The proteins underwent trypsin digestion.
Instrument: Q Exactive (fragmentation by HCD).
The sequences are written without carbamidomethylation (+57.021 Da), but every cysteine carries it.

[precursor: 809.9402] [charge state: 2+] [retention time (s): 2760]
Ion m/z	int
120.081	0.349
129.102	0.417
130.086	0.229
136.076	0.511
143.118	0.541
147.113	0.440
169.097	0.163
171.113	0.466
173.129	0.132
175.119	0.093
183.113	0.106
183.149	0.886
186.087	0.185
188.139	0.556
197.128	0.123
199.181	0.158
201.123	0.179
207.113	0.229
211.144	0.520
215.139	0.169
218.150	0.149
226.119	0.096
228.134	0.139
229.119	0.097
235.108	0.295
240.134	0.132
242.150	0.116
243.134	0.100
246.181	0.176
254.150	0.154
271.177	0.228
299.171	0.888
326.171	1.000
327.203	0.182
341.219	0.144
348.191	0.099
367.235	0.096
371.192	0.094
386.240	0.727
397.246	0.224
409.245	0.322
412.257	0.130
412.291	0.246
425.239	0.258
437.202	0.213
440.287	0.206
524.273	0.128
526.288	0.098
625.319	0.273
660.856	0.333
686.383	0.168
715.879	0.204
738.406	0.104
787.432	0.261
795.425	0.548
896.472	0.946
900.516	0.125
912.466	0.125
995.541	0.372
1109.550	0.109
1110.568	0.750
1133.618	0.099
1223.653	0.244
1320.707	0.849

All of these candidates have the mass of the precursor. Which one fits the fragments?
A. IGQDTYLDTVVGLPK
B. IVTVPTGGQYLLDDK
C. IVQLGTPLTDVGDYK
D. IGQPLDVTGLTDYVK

D - IGQPLDVTGLTDYVK. Per candidate, the matched b and y ions number 5 for A, 2 for B, 2 for C and 15 for D.

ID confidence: 99%
Peak labels: 147.113 is y1, 246.181 is y2, 409.245 is y3, 524.273 is y4, 625.319 is y5, 738.406 is y6, 795.425 is y7, 896.472 is y8, 995.541 is y9, 1110.568 is y10, 1223.653 is y11, 1320.707 is y12, 660.856 is y12++, 171.113 is b2, 299.171 is b3, 129.102 is y1-H2O, 130.086 is y1-NH3, 715.879 is y13-H2O++, 143.118 is a2, 271.177 is a3, 173.129 is int VT-CO, 183.113 is int VT-H2O, 183.149 is int PL-CO, 186.087 is int GQ, 197.128 is int LT-H2O, 201.123 is int VT, 211.144 is int PL, 215.139 is int LT, 226.119 is int QP, 229.119 is int LD, 326.171 is int PLD, 425.239 is int PLDV, 526.288 is int PLDVT, 136.076 is immonium Y
Apparently also in the isolation window: VGLGIPGM[Oxidation]EDAETGALLTSNVPAAK (3+, m/z 809.75): 218.150 is y2, 327.203 is b4, 386.240 is y4, 440.287 is b5, 686.383 is y7, 787.432 is y8, 900.516 is y9